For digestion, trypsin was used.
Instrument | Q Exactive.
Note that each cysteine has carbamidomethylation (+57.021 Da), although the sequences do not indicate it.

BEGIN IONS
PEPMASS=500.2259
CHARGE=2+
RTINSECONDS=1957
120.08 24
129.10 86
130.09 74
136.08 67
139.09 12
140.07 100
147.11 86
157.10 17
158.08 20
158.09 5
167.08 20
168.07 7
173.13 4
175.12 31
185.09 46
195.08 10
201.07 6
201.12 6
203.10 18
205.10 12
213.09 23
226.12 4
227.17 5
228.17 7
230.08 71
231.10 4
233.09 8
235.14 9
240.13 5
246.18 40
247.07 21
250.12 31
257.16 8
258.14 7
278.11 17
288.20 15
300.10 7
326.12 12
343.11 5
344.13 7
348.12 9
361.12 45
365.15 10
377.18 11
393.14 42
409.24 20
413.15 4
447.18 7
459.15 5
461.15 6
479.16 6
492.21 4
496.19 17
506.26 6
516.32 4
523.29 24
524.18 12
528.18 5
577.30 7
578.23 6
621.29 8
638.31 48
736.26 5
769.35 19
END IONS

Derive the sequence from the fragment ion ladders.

With m/z 500.2259 and charge 2+, the precursor has a neutral mass of 998.437 Da.

With water plus a proton (19.018) as the starting point, the y ladder from the C-terminus reads:
y1 147.11: +128.09 = K
y2 246.18: +99.07 = V
y3 409.24: +163.06 = Y
y4 523.29: +114.05 = N
y5 638.31: +115.02 = D
y6 769.35: +131.04 = M
Whole peptide (MH+) minus the last y ion: 230.09 = a gap, perhaps E + T, or M + V

These singly charged ions give only part of the sequence: [230.09]MDNYVK.

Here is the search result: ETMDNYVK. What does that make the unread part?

The gap of 230.09 is ET, calculated 230.090.
The peptide's calculated mass is 998.438 Da.

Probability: 99%
Ion assignments: y1-H2O 129.10, y1-NH3 130.09, imm(Y) 136.08, y1 147.11, a2 203.10, b2-H2O 213.09, y2-H2O 228.17, b2 231.10, y2 246.18, b3-H2O 344.13, internal MDN 361.12, internal NYV 377.18, internal DNY 393.14, y3 409.24, b4-H2O 459.15, internal DNYV 492.21, y4-NH3 506.26, y4 523.29, internal MDNY 524.18, y5-NH3 621.29, y5 638.31, b6-H2O 736.26, y6 769.35